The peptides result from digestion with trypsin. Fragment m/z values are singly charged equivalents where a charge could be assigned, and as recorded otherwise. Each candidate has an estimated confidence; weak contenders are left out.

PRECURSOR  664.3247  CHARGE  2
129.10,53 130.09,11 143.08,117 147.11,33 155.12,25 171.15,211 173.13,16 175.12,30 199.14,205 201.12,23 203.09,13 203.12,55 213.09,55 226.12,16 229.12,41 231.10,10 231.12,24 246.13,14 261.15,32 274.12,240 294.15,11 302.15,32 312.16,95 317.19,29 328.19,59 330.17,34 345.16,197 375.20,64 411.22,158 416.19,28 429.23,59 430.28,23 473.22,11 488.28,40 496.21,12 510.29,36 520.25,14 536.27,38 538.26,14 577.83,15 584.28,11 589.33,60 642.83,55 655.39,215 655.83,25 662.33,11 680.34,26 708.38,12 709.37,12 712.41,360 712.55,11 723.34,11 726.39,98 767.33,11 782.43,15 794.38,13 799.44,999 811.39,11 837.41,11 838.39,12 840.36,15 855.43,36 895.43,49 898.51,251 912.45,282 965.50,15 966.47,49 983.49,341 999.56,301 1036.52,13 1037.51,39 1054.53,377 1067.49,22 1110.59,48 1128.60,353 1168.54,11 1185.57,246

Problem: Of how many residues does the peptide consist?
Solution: The peptide has 12 residues.

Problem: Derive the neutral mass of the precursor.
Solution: The m/z less the proton mass (1.00728), all multiplied by 2, is 1326.635 Da.

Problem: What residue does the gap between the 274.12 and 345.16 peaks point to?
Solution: That is a gap of 71.04, so it matches alanine (A) (residue mass 71.04).

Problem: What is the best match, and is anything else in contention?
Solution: (carb)-VMAAGEHTINNK
ID confidence: fairly confident, 85%

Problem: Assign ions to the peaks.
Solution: y1-H2O (129.10) | y1-NH3 (130.09) | b1 (143.08) | y1 (147.11) | a2 (246.13) | y2 (261.15) | b2 (274.12) | b3 (345.16) | y3 (375.20) | b4 (416.19) | b5 (473.22) | y4 (488.28) | y11-H2O^2 (584.28) | y5 (589.33) | y6-H2O (708.38) | y6-NH3 (709.37) | y6 (726.39) | y7-H2O (837.41) | b8 (840.36) | y7 (855.43) | y8-NH3 (895.43) | y8 (912.45) | y9-H2O (965.50) | y9-NH3 (966.47) | y9 (983.49) | y10-H2O (1036.52) | y10-NH3 (1037.51) | y10 (1054.53) | b10 (1067.49) | y11-NH3 (1168.54) | y11 (1185.57)